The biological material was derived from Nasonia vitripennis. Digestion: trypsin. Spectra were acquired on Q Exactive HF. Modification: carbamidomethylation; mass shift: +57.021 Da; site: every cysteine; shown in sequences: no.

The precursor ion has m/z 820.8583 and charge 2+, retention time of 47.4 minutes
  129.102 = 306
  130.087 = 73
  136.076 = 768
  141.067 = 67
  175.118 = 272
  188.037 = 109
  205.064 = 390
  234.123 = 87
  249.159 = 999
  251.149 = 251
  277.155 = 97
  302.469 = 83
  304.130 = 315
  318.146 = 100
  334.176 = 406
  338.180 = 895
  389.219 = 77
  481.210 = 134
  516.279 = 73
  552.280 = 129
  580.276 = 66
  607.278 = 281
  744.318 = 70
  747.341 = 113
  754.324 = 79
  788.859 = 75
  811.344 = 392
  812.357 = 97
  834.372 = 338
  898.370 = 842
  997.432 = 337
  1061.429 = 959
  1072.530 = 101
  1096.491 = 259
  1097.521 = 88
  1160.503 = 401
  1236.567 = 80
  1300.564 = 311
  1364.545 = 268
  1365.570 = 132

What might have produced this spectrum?
1. YIGM(ox)VYSGM(ox)GPDYR	99%

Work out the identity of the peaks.
* 136.08 = Imm-Y
* 175.12 = y1
* 205.06 = int. GM(ox)
* 249.16 = a2
* 277.16 = b2
* 304.13 = int. GM(ox)V
* 318.15 = int. IGM(ox)
* 334.18 = b3
* 338.18 = y2
* 481.21 = b4
* 516.28 = b5-CH4SO
* 552.28 = a5
* 580.28 = b5
* 607.28 = y5
* 747.34 = y7-CH4SO
* 754.32 = y6
* 788.86 = precursor-CH4SO++
* 811.34 = y7
* 812.36 = precursor-NH3++
* 834.37 = y8-CH4SO
* 898.37 = y8
* 997.43 = y9-CH4SO
* 1061.43 = y9
* 1160.50 = y10
* 1300.56 = y12-CH4SO
* 1364.55 = y12

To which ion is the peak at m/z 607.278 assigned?
m/z 607.278, ion y5, the last 5 residues (GPDYR), charge 1+.